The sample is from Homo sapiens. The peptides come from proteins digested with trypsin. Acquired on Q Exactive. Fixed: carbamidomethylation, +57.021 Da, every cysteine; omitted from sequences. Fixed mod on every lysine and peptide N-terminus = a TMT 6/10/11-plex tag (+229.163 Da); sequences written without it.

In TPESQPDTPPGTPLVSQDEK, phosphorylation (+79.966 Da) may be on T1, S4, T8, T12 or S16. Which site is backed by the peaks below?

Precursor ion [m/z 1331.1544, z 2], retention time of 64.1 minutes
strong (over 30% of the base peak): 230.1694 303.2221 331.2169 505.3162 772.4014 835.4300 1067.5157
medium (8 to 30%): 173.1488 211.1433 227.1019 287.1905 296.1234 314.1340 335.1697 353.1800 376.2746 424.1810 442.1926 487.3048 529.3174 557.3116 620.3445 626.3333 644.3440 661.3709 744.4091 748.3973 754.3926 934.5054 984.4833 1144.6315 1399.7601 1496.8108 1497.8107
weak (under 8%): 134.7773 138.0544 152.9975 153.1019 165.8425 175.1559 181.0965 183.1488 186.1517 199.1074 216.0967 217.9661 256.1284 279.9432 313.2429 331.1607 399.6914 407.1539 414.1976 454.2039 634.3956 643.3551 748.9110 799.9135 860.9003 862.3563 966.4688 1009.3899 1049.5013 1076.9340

The position is T8, as in TPESQPDT(+79.97)PPGTPLVSQDEK. There is a fit between b_4 at 644.3440, b_5 at 772.4014 and b_7 at 984.4833 and T8, and none between b_4 at 644.3440, b_5 at 772.4014 and b_7 at 984.4833 and S4. The ion evidence from y_12²⁺ at 748.9110, y_11 at 1399.7601 and y_12 at 1496.8108 matches a modified T8 and not a modification on T12. Ion evidence (b_1 at 331.2169, b_4 at 644.3440 and b_5 at 772.4014) fits T8, not T1.

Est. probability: 99%
Labelled peaks:
  181.10 internal TP-H2O
  183.15 internal PL-CO
  199.11 internal TP
  211.14 internal PL
  216.10 internal SQ
  227.10 internal PE
  230.17 cleaved tag
  256.13 internal PGT
  296.12 internal PES-H2O
  303.22 a_1
  314.13 internal PES
  331.22 b_1
  353.18 internal PPGT
  376.27 y_1
  442.19 internal PESQ
  487.30 y_2-H2O
  505.32 y_2
  529.32 a_3
  557.31 b_3
  620.34 y_3
  626.33 b_4-H2O
  644.34 b_4
  744.41 a_5
  748.40 y_4
  748.91 y_12²⁺
  754.39 b_5-H2O
  772.40 b_5
  835.43 y_5
  934.51 y_6
  966.47 b_7-H2O
  984.48 b_7
  1067.52 b_8-H3PO4
  1144.63 y_8
  1399.76 y_11
  1496.81 y_12
  1497.81 y_12 iso1